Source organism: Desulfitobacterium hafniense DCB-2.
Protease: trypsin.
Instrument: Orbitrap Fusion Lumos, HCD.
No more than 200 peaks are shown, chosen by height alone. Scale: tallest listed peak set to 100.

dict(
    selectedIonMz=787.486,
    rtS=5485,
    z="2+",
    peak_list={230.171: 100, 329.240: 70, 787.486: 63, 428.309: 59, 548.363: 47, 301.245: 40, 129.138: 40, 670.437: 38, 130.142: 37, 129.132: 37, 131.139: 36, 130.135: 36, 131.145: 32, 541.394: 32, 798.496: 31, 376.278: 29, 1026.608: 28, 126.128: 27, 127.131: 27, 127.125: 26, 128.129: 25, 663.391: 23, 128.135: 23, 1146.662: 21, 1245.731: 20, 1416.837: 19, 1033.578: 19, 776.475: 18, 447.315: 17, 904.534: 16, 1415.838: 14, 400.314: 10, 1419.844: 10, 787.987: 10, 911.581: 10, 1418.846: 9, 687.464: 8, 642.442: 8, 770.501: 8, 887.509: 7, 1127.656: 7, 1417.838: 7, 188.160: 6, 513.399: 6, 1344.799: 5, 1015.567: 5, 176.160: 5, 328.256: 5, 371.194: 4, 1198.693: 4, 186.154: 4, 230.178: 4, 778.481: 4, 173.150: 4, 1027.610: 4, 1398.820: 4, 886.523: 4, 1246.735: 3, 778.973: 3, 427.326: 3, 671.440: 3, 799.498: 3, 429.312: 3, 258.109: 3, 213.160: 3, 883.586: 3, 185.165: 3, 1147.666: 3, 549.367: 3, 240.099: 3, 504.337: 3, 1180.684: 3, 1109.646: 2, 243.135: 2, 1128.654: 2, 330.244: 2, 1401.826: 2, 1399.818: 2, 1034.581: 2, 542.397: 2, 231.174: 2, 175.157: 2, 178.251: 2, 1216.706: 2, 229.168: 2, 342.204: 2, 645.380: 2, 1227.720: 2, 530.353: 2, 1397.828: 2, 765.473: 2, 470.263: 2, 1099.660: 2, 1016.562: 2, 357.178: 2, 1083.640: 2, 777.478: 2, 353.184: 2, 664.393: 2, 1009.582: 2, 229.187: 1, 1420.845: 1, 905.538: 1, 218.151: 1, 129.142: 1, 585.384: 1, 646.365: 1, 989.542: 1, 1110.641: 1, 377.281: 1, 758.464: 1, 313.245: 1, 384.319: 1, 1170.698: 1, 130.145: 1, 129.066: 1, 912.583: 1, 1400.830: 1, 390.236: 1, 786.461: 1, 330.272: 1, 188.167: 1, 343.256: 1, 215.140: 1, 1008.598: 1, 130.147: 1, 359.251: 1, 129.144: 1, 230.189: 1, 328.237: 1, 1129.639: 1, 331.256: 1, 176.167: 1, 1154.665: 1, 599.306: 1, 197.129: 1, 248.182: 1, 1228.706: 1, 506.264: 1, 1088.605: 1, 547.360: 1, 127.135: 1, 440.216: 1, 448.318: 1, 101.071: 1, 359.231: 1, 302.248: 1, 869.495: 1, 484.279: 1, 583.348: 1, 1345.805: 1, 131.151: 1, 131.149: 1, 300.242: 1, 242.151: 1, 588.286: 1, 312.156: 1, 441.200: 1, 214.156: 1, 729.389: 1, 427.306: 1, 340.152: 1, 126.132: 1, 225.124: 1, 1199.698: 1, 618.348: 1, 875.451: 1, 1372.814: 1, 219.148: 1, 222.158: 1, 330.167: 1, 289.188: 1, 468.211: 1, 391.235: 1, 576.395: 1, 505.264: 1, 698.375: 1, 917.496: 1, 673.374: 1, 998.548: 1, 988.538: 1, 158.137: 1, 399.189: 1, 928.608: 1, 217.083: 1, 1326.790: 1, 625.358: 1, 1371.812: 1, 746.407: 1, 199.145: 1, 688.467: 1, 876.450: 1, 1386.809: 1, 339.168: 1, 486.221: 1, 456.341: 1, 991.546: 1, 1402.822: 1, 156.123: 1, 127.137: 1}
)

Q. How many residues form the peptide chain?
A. The peptide has 10 residues.

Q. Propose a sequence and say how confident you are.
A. [TMT6plex]-VVLEQLDTAK[TMT6plex]
Estimated confidence: 0.99
Competing matches: none

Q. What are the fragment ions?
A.
376.278  y1+
447.315  y2+
548.363  y3+
663.391  y4+
776.475  y5+
904.534  y6+
1033.578  y7+
1146.662  y8+
1245.731  y9+
329.240  b1+
428.309  b2+
541.394  b3+
670.437  b4+
798.496  b5+
911.581  b6+
1026.608  b7+
1127.656  b8+
1198.693  b9+
359.251  y1-NH3+
530.353  y3-H2O+
645.380  y4-H2O+
646.365  y4-NH3+
758.464  y5-H2O+
886.523  y6-H2O+
887.509  y6-NH3+
1015.567  y7-H2O+
1129.639  y8-NH3+
1227.720  y9-H2O+
1228.706  y9-NH3+
1008.598  b7-H2O+
1009.582  b7-NH3+
1109.646  b8-H2O+
1180.684  b9-H2O+
301.245  a1+
400.314  a2+
513.399  a3+
642.442  a4+
770.501  a5+
883.586  a6+
1099.660  a8+
1170.698  a9+
778.481  prec-H2O++
778.973  prec-NH3++
787.486  prec++
185.165  int(VL-CO)
213.160  int(VL)
214.156  int(QL-CO)
215.140  int(LE-CO)
217.083  int(DT)
225.124  int(LE-H2O)
240.099  int(EQ-H2O)
242.151  int(QL)
243.135  int(LE)
258.109  int(EQ)
312.156  int(LDT-H2O)
330.167  int(LDT)
342.204  int(VLE)
353.184  int(LEQ-H2O)
357.178  int(QLD)
371.194  int(LEQ)
470.263  int(VLEQ)
484.279  int(LEQL)
486.221  int(EQLD)
101.071  imm(Q)
230.171  tag ion
126.128  reporter
126.132  reporter
127.125  reporter
127.131  reporter
127.135  reporter
127.137  reporter
128.129  reporter
128.135  reporter
129.132  reporter
129.138  reporter
129.142  reporter
129.144  reporter
130.135  reporter
130.142  reporter
130.145  reporter
130.147  reporter
131.139  reporter
131.145  reporter
131.149  reporter
131.151  reporter
231.174  tag ion isotope
302.248  a1+ isotope
330.244  b1+ isotope
377.281  y1+ isotope
429.312  b2+ isotope
448.318  y2+ isotope
542.397  b3+ isotope
549.367  y3+ isotope
664.393  y4+ isotope
671.440  b4+ isotope
777.478  y5+ isotope
787.987  prec++ isotope
799.498  b5+ isotope
905.538  y6+ isotope
912.583  b6+ isotope
1016.562  y7-H2O+ isotope
1027.610  b7+ isotope
1034.581  y7+ isotope
1110.641  b8-H2O+ isotope
1128.654  b8+ isotope
1147.666  y8+ isotope
1199.698  b9+ isotope
1246.735  y9+ isotope